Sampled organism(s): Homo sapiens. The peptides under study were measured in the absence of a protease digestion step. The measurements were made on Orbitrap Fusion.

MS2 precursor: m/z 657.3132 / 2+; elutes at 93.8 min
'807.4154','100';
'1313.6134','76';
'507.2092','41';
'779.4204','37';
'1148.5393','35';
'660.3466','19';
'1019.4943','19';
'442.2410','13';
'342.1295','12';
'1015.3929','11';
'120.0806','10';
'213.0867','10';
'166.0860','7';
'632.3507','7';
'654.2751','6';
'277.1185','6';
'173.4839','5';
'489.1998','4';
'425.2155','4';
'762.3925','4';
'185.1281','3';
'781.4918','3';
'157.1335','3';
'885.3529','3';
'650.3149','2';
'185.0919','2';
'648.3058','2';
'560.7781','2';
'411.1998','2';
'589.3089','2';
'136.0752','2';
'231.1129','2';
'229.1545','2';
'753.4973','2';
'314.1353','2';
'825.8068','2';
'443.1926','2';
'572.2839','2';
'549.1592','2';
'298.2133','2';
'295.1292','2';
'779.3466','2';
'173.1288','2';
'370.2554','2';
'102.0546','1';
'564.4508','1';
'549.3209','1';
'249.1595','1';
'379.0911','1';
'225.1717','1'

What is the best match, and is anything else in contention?
RLGDFAFPDEF - 99%

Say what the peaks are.
166.0860	y1 +F
295.1292	y2 +E
507.2092	y4 +PD
654.2751	y5 +F
442.2410	b4
589.3089	b5 +F
660.3466	b6 +A
807.4154	b7 +F
1019.4943	b9 +PD
1148.5393	b10 +E
277.1185	y2-H2O
489.1998	y4-H2O
425.2155	b4-NH3
572.2839	b5-NH3
632.3507	a6
779.4204	a7
648.3058	prec-H2O 2+
1313.6134	prec
185.0919	int(PD-CO)
213.0867	int(PD)
342.1295	int(PDE)
102.0546	Imm-E
120.0806	Imm-F

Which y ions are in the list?
y1, y2, y4 and y5.